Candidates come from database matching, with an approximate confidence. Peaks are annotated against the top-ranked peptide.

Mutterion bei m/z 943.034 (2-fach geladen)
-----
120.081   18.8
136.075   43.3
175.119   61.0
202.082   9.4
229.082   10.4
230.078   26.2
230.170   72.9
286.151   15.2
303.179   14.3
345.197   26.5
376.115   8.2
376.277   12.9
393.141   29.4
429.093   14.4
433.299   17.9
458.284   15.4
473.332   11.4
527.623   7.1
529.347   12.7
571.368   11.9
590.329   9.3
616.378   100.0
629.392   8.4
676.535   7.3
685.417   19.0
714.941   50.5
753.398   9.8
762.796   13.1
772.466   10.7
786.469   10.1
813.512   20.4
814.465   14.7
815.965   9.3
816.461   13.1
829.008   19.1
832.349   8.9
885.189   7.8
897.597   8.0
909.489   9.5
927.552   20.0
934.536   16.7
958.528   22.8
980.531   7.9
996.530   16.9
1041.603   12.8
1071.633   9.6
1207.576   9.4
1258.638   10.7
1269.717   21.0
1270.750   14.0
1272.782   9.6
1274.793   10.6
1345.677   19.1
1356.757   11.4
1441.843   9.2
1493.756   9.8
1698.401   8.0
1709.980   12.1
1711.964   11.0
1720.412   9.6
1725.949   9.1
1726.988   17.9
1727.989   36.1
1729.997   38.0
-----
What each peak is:
616.378 y(5)
230.170 intact tag
175.119 y(1)
714.941 y(10)++
958.528 y(8)
927.552 b(6)
829.008 y(12)++
934.536 precursor-NH3++
286.151 y(2)-NH3
814.465 b(5)
303.179 y(2)
529.347 y(4)
772.466 y(11)++
229.082 b(2)
1071.633 y(9)
Peptide: (ac)-ADIDK(tmt)LNIDSIIQR
Chance of being right: 99%
Molecular formula: C79[13C]4H142N21[15N]O27
Calculated monoisotopic mass: 1884.0519 Da
Precursor neutral mass: 1884.053 Da
Residues whose order the peaks leave open: A1-D2, N7-D9

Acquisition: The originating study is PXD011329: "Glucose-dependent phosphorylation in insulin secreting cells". The sample material stems from Rattus norvegicus. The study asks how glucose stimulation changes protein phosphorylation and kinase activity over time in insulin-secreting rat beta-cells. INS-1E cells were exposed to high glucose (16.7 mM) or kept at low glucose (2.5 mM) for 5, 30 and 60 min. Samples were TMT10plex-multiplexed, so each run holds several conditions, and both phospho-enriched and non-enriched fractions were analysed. Experimental condition: strain: INS-1E; material: cell lysate; medium: Krebs-Ringer bicarbonate HEPES buffer; multiplexed conditions: high glucose 16.7 mM and low glucose 2.5 mM at 5, 30 and 60 min. Proteolytic enzyme: trypsin. MS used: LTQ Orbitrap Elite.